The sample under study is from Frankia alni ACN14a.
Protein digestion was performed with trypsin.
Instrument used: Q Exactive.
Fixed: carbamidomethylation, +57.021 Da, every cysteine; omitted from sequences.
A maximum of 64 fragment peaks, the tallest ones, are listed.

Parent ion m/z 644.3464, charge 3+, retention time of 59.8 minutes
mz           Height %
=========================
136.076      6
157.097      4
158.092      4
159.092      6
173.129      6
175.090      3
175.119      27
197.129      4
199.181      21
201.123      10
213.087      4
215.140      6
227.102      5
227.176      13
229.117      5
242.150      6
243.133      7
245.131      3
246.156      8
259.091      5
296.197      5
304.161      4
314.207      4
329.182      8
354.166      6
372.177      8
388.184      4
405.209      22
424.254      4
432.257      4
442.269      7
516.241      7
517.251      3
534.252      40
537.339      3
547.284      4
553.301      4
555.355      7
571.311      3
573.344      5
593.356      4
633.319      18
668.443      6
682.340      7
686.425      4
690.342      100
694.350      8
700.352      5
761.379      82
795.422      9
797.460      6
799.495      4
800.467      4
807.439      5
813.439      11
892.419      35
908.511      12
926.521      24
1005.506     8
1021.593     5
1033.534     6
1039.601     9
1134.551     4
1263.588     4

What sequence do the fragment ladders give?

At charge 3+, a precursor m/z of 644.3464 gives a neutral mass of 1930.017 Da.

y series, C-terminal residue first, counted from water plus a proton (19.018):
y1 175.119: +156.101 = R
y2 304.161: +129.042 = E
y3 405.209: +101.048 = T
y4 534.252: +129.043 = E
y5 633.319: +99.067 = V
y6 690.342: +57.023 = G
y7 761.379: +71.037 = A
y8 892.419: +131.040 = M
y9 1005.506: +113.087 = L/I
y10 1134.551: +129.045 = E
y11 1263.588: +129.037 = E
Mass difference, last y ion to MH+: 667.44 = a stretch that the mass alone does not identify

b ions read from the N-terminal end; the starting point is a proton (1.007):
b2 227.176: +226.169 = a gap consistent with L/I + L/I
b3 314.207: +87.031 = S
b5 555.355: +241.148 = possibly L/I + Q
b ion 926.521: +371.166 = a stretch that the mass alone does not identify
b ion 1039.601: +113.080 = L/I

Joining the ladders at b 555.355 and y 1263.588: 113.09 = L/I

Putting the steps together: [gap 226.169]S[gap 241.148]LEELMAGVETER. This is not a full sequence. Mass does not tell L from I, so L stands for either.

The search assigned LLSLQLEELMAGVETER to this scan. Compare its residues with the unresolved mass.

226.169 = LL (calculated 226.168)
241.148 = LQ (calculated 241.143)
Whole peptide: calculated 1930.008 Da, measured 1930.017.

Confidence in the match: almost certain, 98%
Peaks accounted for: 175.119 is y_1; 304.161 is y_2; 405.209 is y_3; 534.252 is y_4; 633.319 is y_5; 690.342 is y_6; 761.379 is y_7; 892.419 is y_8; 1005.506 is y_9; 1134.551 is y_10; 1263.588 is y_11; 227.176 is b_2; 314.207 is b_3; 555.355 is b_5; 926.521 is b_8; 1039.601 is b_9; 158.092 is y_1-17; 388.184 is y_3-17; 516.241 is y_4-18; 296.197 is b_3-18; 537.339 is b_5-18; 908.511 is b_8-18; 1021.593 is b_9-18; 199.181 is a_2; 157.097 is int GV; 173.129 is int LS-28; 201.123 is int LS; 215.140 is int LE-28; 229.117 is int VE; 242.150 is int LQ; 243.133 is int LE; 245.131 is int LM; 259.091 is int EE; 329.182 is int SLQ; 354.166 is int LEE-18; 372.177 is int LEE; 442.269 is int LSLQ
Probable co-eluting peptide: VAWTAEELPELFDSAVR (3+, m/z 644.99): 432.257 is y_4; 547.284 is y_5; 694.350 is y_6; 807.439 is y_7; 1033.534 is y_9